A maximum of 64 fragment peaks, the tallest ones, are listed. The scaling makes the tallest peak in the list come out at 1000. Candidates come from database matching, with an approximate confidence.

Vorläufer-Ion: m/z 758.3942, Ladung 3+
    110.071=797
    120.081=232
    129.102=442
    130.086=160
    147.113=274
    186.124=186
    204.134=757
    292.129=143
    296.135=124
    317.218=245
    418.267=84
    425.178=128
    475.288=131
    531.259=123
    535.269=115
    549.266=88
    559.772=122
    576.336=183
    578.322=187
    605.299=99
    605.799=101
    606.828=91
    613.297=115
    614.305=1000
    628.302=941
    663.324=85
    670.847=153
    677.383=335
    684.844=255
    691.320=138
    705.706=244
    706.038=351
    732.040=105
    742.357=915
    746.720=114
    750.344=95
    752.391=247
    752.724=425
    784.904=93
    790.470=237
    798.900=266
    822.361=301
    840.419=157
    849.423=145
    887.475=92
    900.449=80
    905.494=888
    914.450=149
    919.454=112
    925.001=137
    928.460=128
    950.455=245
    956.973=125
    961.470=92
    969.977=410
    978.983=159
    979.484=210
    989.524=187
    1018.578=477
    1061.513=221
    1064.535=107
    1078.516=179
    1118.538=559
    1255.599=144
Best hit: GTHEYRGLFGHIDITTGTLGK
Reliability: firm
Mods: none
Theoretical neutral mass: 2272.1600 Da
Mass error: +0.3 ppm
Explained intensity: 78%
Organism: Akkermansia muciniphila
Order not fixed by the main ion series: G1-T2, Y5-L8
Marked peaks: 147.113 y1, 204.134 y2, 317.218 y3, 418.267 y4, 475.288 y5, 576.336 y6, 677.383 y7, 790.470 y8, 905.494 y9, 1018.578 y10, 578.322 y11(2+), 606.828 y12(2+), 925.001 y17(2+), 989.524 y18(2+), 705.706 y19(3+), 296.135 b3, 425.178 b4, 914.450 b8, 1061.513 b9, 531.259 b9(2+), 1118.538 b10, 559.772 b10(2+), 1255.599 b11, 628.302 b11(2+), 684.844 b12(2+), 742.357 b13(2+), 798.900 b14(2+), 849.423 b15(2+), 928.460 b17(2+), 978.983 b18(2+), 129.102 y1-H2O, 130.086 y1-NH3, 186.124 y2-H2O, 887.475 y9-H2O, 840.419 b15-H2O(2+), 919.454 b17-H2O(2+), 969.977 b18-H2O(2+), 752.391 parent-H2O(3+), 752.724 parent-NH3(3+), 110.071 imm. H, 120.081 imm. F, 706.038 y19(3+) M+1, 979.484 b18(2+) M+1

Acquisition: The sample material stems from Akkermansia muciniphila ATCC BAA-835. The digesting enzyme was trypsin. Instrument: Orbitrap Exploris 480; fragmentation: HCD.